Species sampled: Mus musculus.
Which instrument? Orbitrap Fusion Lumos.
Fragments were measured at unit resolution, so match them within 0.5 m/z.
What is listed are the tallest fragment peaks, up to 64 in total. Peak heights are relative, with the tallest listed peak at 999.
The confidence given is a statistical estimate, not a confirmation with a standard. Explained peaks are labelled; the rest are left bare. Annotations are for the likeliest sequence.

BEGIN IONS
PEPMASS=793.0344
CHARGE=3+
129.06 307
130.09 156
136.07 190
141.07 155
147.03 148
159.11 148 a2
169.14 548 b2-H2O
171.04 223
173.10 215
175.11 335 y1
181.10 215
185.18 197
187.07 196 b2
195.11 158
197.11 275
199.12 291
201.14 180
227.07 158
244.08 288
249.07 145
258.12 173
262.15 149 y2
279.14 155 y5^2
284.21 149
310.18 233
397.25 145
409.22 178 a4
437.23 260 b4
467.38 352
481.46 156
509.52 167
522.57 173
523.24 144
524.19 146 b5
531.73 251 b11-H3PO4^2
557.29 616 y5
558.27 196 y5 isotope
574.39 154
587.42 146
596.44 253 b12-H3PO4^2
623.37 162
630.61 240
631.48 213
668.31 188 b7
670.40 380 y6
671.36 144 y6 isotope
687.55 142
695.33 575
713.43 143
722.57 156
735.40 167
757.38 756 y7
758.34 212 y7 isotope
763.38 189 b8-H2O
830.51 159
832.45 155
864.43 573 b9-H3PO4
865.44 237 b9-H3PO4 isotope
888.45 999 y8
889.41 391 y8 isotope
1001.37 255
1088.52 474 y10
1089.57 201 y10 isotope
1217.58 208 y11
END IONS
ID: GELHSGSLT[+79.9663]PTESIMSLGTHSR, likely / GELHSGSLTPT[+79.9663]ESIMSLGTHSR, long shot
Neutral mass: 2376.081 Da